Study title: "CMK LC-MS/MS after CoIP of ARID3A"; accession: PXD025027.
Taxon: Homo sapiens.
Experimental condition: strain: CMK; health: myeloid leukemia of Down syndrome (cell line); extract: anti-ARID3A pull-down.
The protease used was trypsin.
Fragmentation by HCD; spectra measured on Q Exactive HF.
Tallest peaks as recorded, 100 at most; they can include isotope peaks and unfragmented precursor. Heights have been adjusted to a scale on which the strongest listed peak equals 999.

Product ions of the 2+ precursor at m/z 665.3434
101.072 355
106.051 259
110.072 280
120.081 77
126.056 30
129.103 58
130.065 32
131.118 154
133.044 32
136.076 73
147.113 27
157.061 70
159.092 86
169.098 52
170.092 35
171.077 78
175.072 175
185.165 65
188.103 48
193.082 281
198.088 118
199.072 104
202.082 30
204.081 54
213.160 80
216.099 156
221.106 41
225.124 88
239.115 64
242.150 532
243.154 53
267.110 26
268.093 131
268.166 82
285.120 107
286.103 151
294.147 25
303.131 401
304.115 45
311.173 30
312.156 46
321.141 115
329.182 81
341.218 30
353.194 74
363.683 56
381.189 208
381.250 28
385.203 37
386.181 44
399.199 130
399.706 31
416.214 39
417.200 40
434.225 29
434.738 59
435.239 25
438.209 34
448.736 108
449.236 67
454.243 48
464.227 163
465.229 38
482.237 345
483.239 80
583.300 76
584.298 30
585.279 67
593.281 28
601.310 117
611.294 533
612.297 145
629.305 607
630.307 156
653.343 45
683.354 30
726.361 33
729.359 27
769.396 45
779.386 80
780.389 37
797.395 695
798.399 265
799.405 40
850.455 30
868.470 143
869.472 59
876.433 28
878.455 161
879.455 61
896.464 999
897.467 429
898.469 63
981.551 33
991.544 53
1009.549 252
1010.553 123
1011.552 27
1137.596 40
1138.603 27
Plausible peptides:
* KHWETTLTEGK: 0.65
* something unlisted: 0.35
Matched peaks: 110.072 = immonium H; 129.103 = y1-H2O; 147.113 = y1; 159.092 = immonium W; 416.214 = y4-H2O; 417.200 = y4-NH3; 434.225 = y4; 448.736 = b7++; 449.236 = b7++ M+1; 868.470 = a7; 869.472 = a7 M+1; 878.455 = y8; 879.455 = y8 M+1; 896.464 = b7; 897.467 = b7 M+1; 898.469 = b7 M+2